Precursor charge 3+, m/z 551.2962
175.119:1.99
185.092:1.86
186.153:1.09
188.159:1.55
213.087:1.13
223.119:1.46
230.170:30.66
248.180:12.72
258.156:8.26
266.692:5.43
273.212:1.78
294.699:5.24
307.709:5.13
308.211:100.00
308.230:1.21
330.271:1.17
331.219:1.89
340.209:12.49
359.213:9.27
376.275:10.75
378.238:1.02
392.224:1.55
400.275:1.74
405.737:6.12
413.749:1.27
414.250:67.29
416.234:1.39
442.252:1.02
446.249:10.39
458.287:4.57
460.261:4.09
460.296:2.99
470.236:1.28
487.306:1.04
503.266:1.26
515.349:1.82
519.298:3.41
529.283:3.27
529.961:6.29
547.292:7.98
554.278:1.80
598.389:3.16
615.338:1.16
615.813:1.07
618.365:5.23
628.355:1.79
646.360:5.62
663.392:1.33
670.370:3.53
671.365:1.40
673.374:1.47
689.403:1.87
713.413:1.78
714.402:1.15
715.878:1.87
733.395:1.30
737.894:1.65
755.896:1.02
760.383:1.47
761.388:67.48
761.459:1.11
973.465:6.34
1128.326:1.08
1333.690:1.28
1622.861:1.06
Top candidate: [TMT6plex]-ETSVDPDM[Oxidation]RK[TMT6plex] 99%
Mods: a TMT 6/10/11-plex tag on the N-terminus, oxidation on M8 and a TMT 6/10/11-plex tag on K10 | Formula: C63[13C]8H120N16[15N]2O24S | Calculated mass: 1650.8653 Da | Mass error: +0.9 ppm | Source protein: Sepiapterin reductase (SPR, P35270) | Location: 211-220 | Protein's organism: Homo sapiens
Peak identities:
y3-CH4SO++: 308.21
b5+: 761.39
y5-CH4SO++: 414.25
whole tag: 230.17
y3++: 340.21
y1+: 376.28
y5++: 446.25
b1+: 359.21
b3+: 547.29
b7+: 973.47
prec-CH4SO+++: 529.96
b4+: 646.36
y2++: 266.69
a4+: 618.37
b2+: 460.26
a3+: 519.30
b3-H2O+: 529.28
a1+: 331.22
y2-NH3+: 515.35
b4-H2O+: 628.36
a5+: 733.40
b2-H2O+: 442.25

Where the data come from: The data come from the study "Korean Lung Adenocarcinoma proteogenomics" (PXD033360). The sample derives from Homo sapiens. Sample conditions: material: lung tissue; clinical group: never-smoker lung adenocarcinoma without EGFR or ALK alteration; extract: tryptic peptides, high-pH reversed-phase fraction, global proteome; fraction: 18. Proteins were cut into peptides with trypsin. Acquisition details: instrument Q Exactive, fragmentation HCD.